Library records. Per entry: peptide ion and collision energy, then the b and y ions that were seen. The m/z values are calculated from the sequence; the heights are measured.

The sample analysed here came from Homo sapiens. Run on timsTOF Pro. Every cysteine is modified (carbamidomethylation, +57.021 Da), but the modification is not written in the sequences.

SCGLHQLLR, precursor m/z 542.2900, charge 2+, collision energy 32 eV
[248.070] 45 "b2"
[305.091] 47 "b3"
[401.287] 94 "y3"
[529.346] 67 "y4"
[555.234] 47 "b5"
[666.405] 100 "y5"
[683.293] 45 "b6"
[779.489] 35 "y6"
[796.377] 50 "b7"
[836.510] 59 "y7"
[909.461] 30 "b8"

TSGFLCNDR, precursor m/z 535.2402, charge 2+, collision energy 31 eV
[246.108] 40 "b3"
[393.177] 26 "b4"
[404.189] 34 "y3"
[506.261] 33 "b5"
[564.219] 82 "y4"
[677.304] 38 "y5"
[824.372] 27 "y6"
[881.393] 100 "y7"
[895.361] 33 "b8"
[968.425] 52 "y8"

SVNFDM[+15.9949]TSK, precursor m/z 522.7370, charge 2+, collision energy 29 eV
[301.151] 44 "b3"
[335.193] 100 "y3"
[482.228] 58 "y4"
[597.255] 18 "y5"
[744.323] 47 "y6"
[858.366] 28 "y7"

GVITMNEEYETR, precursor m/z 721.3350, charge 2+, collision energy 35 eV
[405.209] 34 "y3"
[697.315] 24 "y5"
[826.358] 100 "y6"
[874.398] 33 "b8"
[940.401] 36 "y7"
[1071.441] 17 "y8"
[1172.489] 41 "y9"

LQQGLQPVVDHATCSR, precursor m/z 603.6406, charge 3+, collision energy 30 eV
[242.150] 64 "b2"
[422.182] 96 "y3"
[427.230] 64 "b4"
[522.748] 53 "y9^2"
[523.229] 67 "y4"
[540.314] 52 "b5"
[571.275] 96 "y10^2"
[594.266] 66 "y5"
[635.304] 88 "y11^2"
[691.846] 81 "y12^2"
[694.370] 44 "b13^2"
[720.357] 52 "y13^2"
[731.325] 35 "y6"
[784.386] 90 "y14^2"
[846.352] 59 "y7"
[848.415] 68 "y15^2"
[945.421] 90 "y8"
[1141.542] 100 "y10"

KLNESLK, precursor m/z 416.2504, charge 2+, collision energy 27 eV
[242.186] 24 "b2"
[347.229] 21 "y3"
[476.271] 18 "y4"
[485.272] 23 "b4"
[572.304] 28 "b5"
[590.314] 47 "y5"
[685.388] 14 "b6"
[703.398] 100 "y6"

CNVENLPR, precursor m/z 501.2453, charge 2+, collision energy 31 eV
[272.172] 92 "y2"
[275.081] 33 "b2"
[499.299] 70 "y4"
[503.192] 57 "b4"
[628.341] 65 "y5"
[727.410] 52 "y6"
[730.319] 78 "b6"
[841.453] 100 "y7"